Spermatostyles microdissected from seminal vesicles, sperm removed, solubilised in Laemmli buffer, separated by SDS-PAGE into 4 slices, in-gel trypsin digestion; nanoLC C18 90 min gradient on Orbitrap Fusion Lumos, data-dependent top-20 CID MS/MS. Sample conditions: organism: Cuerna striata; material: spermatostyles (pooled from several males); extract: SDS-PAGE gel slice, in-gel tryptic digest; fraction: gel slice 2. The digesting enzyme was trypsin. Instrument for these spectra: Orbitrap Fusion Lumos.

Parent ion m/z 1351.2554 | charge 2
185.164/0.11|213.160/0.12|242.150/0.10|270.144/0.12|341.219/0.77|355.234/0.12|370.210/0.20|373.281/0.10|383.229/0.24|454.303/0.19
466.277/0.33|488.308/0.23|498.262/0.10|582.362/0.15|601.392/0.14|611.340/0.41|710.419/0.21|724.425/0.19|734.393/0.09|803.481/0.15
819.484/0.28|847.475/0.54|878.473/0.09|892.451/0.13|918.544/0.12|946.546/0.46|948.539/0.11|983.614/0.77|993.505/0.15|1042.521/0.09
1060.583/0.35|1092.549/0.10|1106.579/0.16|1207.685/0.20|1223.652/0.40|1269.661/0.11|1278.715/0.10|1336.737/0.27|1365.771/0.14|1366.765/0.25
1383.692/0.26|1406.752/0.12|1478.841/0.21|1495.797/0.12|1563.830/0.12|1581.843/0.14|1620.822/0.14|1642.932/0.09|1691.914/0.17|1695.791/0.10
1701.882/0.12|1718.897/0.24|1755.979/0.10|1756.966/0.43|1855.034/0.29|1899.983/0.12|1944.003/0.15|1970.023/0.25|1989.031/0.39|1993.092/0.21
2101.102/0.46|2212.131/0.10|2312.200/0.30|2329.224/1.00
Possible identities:
#1 IVQLQQHVNYLSASHPTALIDLIK - very strong
PTMs: none | Intensity explained: 65% | Measured neutral mass: 2700.496 Da | Order not shown by the fragments: I1-V2, S12-S14, P16-L19, L22-K24
Peak assignments:
185.164/0.11 <a2>|213.160/0.12 <b2>|242.150/0.10 <int QL>|270.144/0.12 <int PTA>|341.219/0.77 <b3>|355.234/0.12 <?>|370.210/0.20 <int QLQ>|373.281/0.10 <y3>|383.229/0.24 <int PTAL>|454.303/0.19 <b4>
466.277/0.33 <?>|488.308/0.23 <y4>|498.262/0.10 <?>|582.362/0.15 <b5>|601.392/0.14 <y5>|611.340/0.41 <int PTALID>|710.419/0.21 <b6>|724.425/0.19 <?>|734.393/0.09 <?>|803.481/0.15 <?>
819.484/0.28 <a7>|847.475/0.54 <b7>|878.473/0.09 <?>|892.451/0.13 <?>|918.544/0.12 <?>|946.546/0.46 <b8>|948.539/0.11 <?>|983.614/0.77 <y9>|993.505/0.15 <?>|1042.521/0.09 <?>
1060.583/0.35 <b9>|1092.549/0.10 <?>|1106.579/0.16 <?>|1207.685/0.20 <?>|1223.652/0.40 <b10>|1269.661/0.11 <?>|1278.715/0.10 <?>|1336.737/0.27 <b11>|1365.771/0.14 <y13>|1366.765/0.25 <?>
1383.692/0.26 <?>|1406.752/0.12 <b12-NH3>|1478.841/0.21 <?>|1495.797/0.12 <?>|1563.830/0.12 <b14-H2O>|1581.843/0.14 <b14>|1620.822/0.14 <?>|1642.932/0.09 <?>|1691.914/0.17 <?>|1695.791/0.10 <?>
1701.882/0.12 <b15-NH3>|1718.897/0.24 <b15>|1755.979/0.10 <?>|1756.966/0.43 <?>|1855.034/0.29 <y17>|1899.983/0.12 <b17-NH3>|1944.003/0.15 <?>|1970.023/0.25 <b18-H2O>|1989.031/0.39 <?>|1993.092/0.21 <?>
2101.102/0.46 <b19>|2212.131/0.10 <?>|2312.200/0.30 <b21-NH3>|2329.224/1.00 <b21>